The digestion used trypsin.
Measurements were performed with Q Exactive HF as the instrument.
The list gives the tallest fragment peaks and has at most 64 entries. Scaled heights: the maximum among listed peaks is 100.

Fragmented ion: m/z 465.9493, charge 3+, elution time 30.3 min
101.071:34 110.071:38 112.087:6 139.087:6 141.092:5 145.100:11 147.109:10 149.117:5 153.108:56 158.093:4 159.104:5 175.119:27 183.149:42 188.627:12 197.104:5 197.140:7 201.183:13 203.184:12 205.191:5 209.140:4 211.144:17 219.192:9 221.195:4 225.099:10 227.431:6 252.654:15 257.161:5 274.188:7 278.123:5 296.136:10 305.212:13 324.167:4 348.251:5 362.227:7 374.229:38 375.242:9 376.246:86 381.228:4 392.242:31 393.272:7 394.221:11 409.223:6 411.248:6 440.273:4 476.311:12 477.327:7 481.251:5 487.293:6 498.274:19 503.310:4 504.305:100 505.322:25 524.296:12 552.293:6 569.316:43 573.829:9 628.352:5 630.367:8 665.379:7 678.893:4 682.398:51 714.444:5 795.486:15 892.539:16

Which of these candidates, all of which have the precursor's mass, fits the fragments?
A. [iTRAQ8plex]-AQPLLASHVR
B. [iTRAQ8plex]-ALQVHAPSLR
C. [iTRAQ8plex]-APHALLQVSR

Final answer: A, [iTRAQ8plex]-AQPLLASHVR. The number of matched b and y ions is 11 for A, 3 for B and 2 for C.

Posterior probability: 0.99
Marked peaks: 504.31 b2; 376.25 b1; 682.40 y6; 569.32 y5; 183.15 internal PL-CO; 110.07 immonium H; 101.07 immonium Q; 175.12 y1; 498.27 y4; 211.14 internal PL; 892.54 y8; 795.49 y7; 305.21 tag ion; 476.31 a2; 394.22 y3-NH3; 296.14 internal ASH; 225.10 internal SH; 274.19 y2; 665.38 y6-NH3; 409.22 internal LASH; 552.29 y5-NH3; 411.25 y3; 112.09 immonium R-NH3; 257.16 y2-NH3; 348.25 a1; 714.44 b4; 278.12 internal ASH-H2O; 481.25 y4-NH3; 197.10 internal SH-CO; 324.17 internal SHV; 158.09 y1-NH3